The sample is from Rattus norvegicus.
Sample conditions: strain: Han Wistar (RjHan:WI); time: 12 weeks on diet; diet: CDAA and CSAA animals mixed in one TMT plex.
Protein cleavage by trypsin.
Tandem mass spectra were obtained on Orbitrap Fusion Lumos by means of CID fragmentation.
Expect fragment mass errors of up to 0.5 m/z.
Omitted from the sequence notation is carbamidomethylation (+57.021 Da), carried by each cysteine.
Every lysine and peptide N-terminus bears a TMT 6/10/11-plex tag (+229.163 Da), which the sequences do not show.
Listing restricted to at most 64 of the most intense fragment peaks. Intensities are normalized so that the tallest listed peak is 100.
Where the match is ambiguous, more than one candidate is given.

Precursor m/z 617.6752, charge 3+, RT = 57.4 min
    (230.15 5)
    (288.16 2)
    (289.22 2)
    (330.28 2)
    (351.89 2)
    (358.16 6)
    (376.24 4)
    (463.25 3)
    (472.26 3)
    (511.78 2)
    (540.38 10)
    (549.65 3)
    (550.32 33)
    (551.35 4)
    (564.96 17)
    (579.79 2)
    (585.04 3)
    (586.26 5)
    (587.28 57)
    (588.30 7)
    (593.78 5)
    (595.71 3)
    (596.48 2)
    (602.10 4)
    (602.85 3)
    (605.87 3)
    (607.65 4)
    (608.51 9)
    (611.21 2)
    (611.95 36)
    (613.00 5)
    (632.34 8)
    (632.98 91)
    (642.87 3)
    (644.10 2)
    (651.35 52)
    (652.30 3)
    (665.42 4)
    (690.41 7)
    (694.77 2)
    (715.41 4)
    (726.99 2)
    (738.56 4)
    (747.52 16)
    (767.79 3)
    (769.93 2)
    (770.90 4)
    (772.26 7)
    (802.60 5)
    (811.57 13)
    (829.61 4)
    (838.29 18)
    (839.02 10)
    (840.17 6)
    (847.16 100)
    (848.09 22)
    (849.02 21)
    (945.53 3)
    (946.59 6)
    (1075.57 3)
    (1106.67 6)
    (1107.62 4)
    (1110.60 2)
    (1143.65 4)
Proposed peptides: {"QNDGQGKDSSK": "99%"}
Mods: only the fixed ones | Chemical formula: C68[13C]12H134N19[15N]3O27 | Calculated mass: 1850.0102 Da | Error: -3.5 ppm | Neutral mass: 1850.004 Da
Fragment assignments:
376.24,y1
463.25,y2
550.32,y3
665.42,y4
511.78,y5^2+
540.38,y6^2+
632.98,y8^2+
690.41,y9^2+
747.52,y10^2+
358.16,b1
472.26,b2
587.28,b3
772.26,b5
593.78,b7^2+
651.35,b8^2+
330.28,a1
611.95,parent-H2O^3+
551.35,y3 isotope
588.30,b3 isotope